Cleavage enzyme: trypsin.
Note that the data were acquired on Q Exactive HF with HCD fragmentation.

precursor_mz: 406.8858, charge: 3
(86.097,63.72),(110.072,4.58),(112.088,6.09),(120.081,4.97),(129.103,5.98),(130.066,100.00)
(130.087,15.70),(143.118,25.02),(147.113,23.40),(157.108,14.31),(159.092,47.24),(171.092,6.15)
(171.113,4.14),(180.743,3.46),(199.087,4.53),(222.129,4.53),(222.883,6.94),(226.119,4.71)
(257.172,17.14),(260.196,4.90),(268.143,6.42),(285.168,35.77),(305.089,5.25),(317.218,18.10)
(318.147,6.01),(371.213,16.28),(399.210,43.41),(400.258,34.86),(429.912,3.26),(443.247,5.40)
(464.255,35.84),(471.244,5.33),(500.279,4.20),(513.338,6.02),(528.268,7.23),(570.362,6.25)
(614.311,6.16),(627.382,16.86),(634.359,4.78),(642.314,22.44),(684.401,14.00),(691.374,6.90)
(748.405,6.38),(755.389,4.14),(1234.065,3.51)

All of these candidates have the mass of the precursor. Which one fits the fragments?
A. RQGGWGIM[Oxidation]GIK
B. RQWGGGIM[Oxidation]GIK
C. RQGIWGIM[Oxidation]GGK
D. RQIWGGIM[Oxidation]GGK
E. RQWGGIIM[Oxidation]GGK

Answer B: RQWGGGIM[Oxidation]GIK. Matched b and y ions per candidate: 9 for A, 12 for B, 2 for C, 2 for D and 7 for E.

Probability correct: 99%
Annotation:
ion	m/z
imm L/I	86.097
imm W	159.092
y4	464.255
b2	285.168
y4-CH4SO	400.258
int(GI-CO)	143.118
y1	147.113
b6	642.314
y3	317.218
a2	257.172
y7-CH4SO	627.382
y1-NH3	130.087
y8-CH4SO	684.401
b4	528.268
y7	691.374
b2-NH3	268.143
y8	748.405
y6-CH4SO	570.362
a6	614.311
imm R-NH3	112.088
y5-CH4SO	513.338
int(GIM[Oxidation])	318.147
y1-H2O	129.103
a3	443.247
b3	471.244
y2	260.196
y6	634.359
int(GI)	171.113
b7	755.389